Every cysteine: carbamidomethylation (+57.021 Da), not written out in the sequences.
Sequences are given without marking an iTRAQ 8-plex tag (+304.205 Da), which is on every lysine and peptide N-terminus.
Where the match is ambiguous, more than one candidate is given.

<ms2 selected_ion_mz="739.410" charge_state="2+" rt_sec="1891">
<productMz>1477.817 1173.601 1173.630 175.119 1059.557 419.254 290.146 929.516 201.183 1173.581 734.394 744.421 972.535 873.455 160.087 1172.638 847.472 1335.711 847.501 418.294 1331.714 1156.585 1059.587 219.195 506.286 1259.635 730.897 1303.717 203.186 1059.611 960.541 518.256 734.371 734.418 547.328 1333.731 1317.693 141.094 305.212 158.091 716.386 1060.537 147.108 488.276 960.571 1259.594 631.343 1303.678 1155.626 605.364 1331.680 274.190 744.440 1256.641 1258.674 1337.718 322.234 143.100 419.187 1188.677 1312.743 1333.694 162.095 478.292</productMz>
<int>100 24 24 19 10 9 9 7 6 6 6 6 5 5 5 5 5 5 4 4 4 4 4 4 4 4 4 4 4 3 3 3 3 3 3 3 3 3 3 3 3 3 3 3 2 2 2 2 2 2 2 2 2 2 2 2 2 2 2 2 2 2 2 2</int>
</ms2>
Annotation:
175.119: y1
290.146: y2
419.187: y3
518.256: y4
631.343: y5
744.421: y6
873.455: y7
972.535: y8
1059.557: y9
419.254: b1
506.286: b2
605.364: b3
734.394: b4
847.472: b5
960.571: b6
1188.677: b8
1303.717: b9
158.091: y1-NH3
488.276: b2-H2O
716.386: b4-H2O
478.292: a2
730.897: prec-NH3++
1477.817: prec
305.212: intact tag
Peptide: NSVELLVEDR (high)
Chemical formula: C56[13C]7H108N17[15N]O22 | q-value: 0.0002 | Organism: Mus musculus | Precursor neutral mass: 1476.805 Da | Residues the ladder does not order: none

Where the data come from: The sample material stems from Mus musculus. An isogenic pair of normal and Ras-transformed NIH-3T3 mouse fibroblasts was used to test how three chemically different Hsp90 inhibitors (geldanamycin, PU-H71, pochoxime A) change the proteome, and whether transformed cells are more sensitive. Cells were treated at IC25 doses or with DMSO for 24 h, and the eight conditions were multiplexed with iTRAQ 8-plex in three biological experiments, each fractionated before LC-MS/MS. Sample conditions: material: cultured fibroblast cells; time: 24 h treatment; medium: DMEM with 10% fetal bovine serum; mixed in run: normal NIH-3T3 and Ras-transformed NIH-3T3 cells treated with vehicle (DMSO), geldanamycin, PU-H71 or pochoxime A. Digestion enzyme: trypsin. Mass spectrometer: TripleTOF 5600.